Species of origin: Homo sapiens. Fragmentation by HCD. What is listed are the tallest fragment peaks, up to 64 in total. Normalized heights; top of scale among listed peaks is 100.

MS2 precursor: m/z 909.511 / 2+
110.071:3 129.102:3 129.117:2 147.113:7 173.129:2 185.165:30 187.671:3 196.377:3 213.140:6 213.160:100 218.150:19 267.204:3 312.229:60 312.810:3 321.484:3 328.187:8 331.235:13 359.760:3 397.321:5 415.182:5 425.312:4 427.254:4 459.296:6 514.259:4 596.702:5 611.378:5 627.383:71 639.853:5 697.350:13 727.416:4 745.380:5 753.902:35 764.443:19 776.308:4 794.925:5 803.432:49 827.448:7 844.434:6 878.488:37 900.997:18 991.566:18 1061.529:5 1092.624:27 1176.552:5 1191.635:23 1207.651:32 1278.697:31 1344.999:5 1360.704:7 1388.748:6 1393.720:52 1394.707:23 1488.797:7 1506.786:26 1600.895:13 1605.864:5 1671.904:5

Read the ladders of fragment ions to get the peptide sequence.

At charge 2+, a precursor m/z of 909.511 gives a neutral mass of 1817.007 Da.

The y series goes from the C-terminus, and its starting value is water plus a proton (19.018):
y1 147.113: +128.095 = K
y2 218.150: +71.037 = A
y3 331.235: +113.085 = L/I
y4 459.296: +128.061 = Q
y6 627.383: +168.087 = perhaps A + P (order unknown)
y7 764.443: +137.060 = H
y8 878.488: +114.045 = N
y9 991.566: +113.078 = L/I
y10 1092.624: +101.058 = T
y11 1207.651: +115.027 = D
y12 1278.697: +71.046 = A
y13 1393.720: +115.023 = D
y14 1506.786: +113.066 = L/I
y15 1605.864: +99.078 = V
Step from the final y ion to the whole peptide (MH+): 212.15 = perhaps L/I + V (order unknown)

From the N-terminus, the b series, with one proton (1.007) as its origin:
b2 213.160: +212.153 = perhaps L/I + V (order unknown)
b3 312.229: +99.069 = V
b4 425.312: +113.083 = L/I
b? 611.378: +186.066 = perhaps W, or A + D, or E + G (order unknown)
b? 827.448: +216.070 = perhaps D + T, or E + S (order unknown)
b? 1191.635: +364.187 = a gap that this step does not resolve
b? 1671.904: +480.269 = a gap that this step does not resolve
From the final b ion to the whole peptide (MH+ minus water): 128.10 = K

These singly charged ions give only part of the sequence: <gap 212.153>VLDADTLNH<gap 168.087>QLAK. Any L could be I.

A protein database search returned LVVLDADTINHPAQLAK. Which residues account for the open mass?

LV accounts for the 212.153 gap (calc. 212.152).
PA accounts for the 168.087 gap (calc. 168.090).
Whole peptide: calculated 1817.005 Da, measured 1817.007.

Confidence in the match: near certain, 99%
Ions assigned: 147.113 y_1 | 218.150 y_2 | 331.235 y_3 | 459.296 y_4 | 627.383 y_6 | 764.443 y_7 | 878.488 y_8 | 991.566 y_9 | 1092.624 y_10 | 1207.651 y_11 | 1278.697 y_12 | 639.853 y_12²⁺ | 1393.720 y_13 | 697.350 y_13²⁺ | 1506.786 y_14 | 753.902 y_14²⁺ | 1605.864 y_15 | 803.432 y_15²⁺ | 213.160 b_2 | 312.229 b_3 | 425.312 b_4 | 611.378 b_6 | 827.448 b_8 | 1191.635 b_11 | 1600.895 b_15 | 1671.904 b_16 | 129.102 y_1-H2O | 1488.797 y_14-H2O | 745.380 y_14-NH3²⁺ | 794.925 y_15-NH3²⁺ | 185.165 a_2 | 397.321 a_4 | 900.997 p-NH3²⁺ | 328.187 internal VLD | 415.182 internal LDAD | 427.254 internal VVLD | 110.071 immonium H